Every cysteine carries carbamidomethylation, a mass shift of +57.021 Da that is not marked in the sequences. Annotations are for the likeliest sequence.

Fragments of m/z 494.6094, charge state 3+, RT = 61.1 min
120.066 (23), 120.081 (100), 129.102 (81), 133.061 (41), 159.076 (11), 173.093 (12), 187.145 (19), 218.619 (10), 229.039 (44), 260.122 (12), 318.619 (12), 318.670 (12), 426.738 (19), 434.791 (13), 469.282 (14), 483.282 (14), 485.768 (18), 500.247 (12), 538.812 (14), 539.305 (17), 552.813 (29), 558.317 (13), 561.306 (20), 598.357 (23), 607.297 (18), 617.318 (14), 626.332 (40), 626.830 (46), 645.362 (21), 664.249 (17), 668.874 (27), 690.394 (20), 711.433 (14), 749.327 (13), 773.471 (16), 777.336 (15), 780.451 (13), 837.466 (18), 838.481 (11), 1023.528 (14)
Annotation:
ion	m/z
y6	690.394
y7 +F	837.466
y12++	626.830
b6	558.317
b7 +S	645.362
b11++	552.813
b12++ +M[Oxidation]	626.332
y7-CH4SO	773.471
b12-H2O++	617.318
immonium F	120.081
Peptide candidates:
#1 KTLGTGSFGRVM[Oxidation]LV, probability 0.90
Modifications: oxidation on M12
Formula: C65H112N18O19S
Theoretical neutral mass: 1480.8072 Da
Precursor error: -0.5 ppm
Explained intensity: 35%
Cleavages seen: 6 of 13
Neutral mass: 1480.806 Da
Residues whose order the peaks leave open: K1-T2, L3-G6, G9-V11, L13-V14

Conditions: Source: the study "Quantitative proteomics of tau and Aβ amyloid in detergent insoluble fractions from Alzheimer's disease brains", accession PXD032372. Taxon: Homo sapiens. Sarkosyl-insoluble pellets from frontal cortex of Alzheimer's disease brains were analysed by quantitative proteomics to measure amyloid-beta and tau peptides and their modifications. All runs are from AD brains; there is no control group. Sample details: material: frontal cortex; clinical group: Alzheimer's disease. The digesting enzyme was Lys-N. MS instrument: Orbitrap Eclipse | fragmentation: HCD.